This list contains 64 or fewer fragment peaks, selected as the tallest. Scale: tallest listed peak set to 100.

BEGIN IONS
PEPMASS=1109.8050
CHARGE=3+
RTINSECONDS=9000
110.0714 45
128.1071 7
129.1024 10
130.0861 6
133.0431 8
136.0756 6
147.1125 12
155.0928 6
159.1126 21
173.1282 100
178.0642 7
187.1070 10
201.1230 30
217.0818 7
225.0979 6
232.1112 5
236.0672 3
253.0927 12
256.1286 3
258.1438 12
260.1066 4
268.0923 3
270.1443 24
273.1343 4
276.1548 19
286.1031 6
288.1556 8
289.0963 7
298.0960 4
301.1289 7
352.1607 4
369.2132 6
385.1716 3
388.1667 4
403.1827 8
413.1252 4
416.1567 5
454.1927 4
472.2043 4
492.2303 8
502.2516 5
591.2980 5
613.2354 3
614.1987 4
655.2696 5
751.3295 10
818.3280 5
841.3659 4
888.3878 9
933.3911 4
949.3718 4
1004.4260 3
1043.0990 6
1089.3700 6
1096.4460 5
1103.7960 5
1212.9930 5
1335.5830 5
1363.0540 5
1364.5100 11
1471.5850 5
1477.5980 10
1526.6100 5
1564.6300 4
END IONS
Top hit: SISVDTSVDHYMQC(+57.02)QVLSNC(+57.02)DHC(+57.02)VTDEK
Confidence: very likely, 90%
Alternative assignments: none found
Mods: carbamidomethylation on C14, carbamidomethylation on C20 and carbamidomethylation on C23 | Theoretical neutral mass: 3326.3948 Da | Precursor error: -0.5 ppm | Intensity explained: 82% | Bonds covered: 13 of 27 | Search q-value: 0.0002 | Source protein: Bm5053 (Bm5053, A0A0H5SEQ6) | Location: 384-411
Ion assignments:
147.1125 y1+ +K
276.1548 y2+ +E
492.2303 y4+ +TD
591.2980 y5+ +V
751.3295 y6+ +C(+57.02)
888.3878 y7+ +H
1364.5100 y11+
1477.5980 y12+ +L
1363.0540 y22++
1043.0990 y26+++
201.1230 b2+ +SI
288.1556 b3+ +S
502.2516 b5+ +VD
1335.5830 b12+
1526.6100 b26++
129.1024 y1-H2O+
130.0861 y1-NH3+
258.1438 y2-H2O+
270.1443 b3-H2O+
369.2132 b4-H2O+
173.1282 a2+
1103.7960 prec-H2O+++
159.1126 internal SV-CO
187.1070 internal SV
217.0818 internal DT
225.0979 internal DH-CO
232.1112 internal MQ-CO
253.0927 internal DH
260.1066 internal MQ
273.1343 internal HY-CO
289.0963 internal QC(+57.02)
298.0960 internal HC(+57.02)
301.1289 internal HY
352.1607 internal VDH
388.1667 internal C(+57.02)QV
403.1827 internal SVDT
413.1252 internal C(+57.02)DH
416.1567 internal DHY
110.0714 imm. H
133.0431 imm. C(cam)
136.0756 imm. Y

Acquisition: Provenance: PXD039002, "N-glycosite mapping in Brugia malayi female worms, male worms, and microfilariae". The sample analysed here came from Brugia malayi. Worm lysis in SDS/DTT, FASP trypsin digestion, optional Fbs1-GYR N-glycopeptide enrichment, PNGase F deglycosylation in 18O water; nanoLC C18 (Aurora 25 cm) 180 min gradient, Q Exactive, top-10 stepped-energy HCD, technical triplicates. The sample: material: whole worms; time: adult male; treatment: PNGase F deglycosylation in 18O water; extract: total tryptic peptides (no enrichment). Proteins were proteolysed with trypsin. The measurements were made on Q Exactive.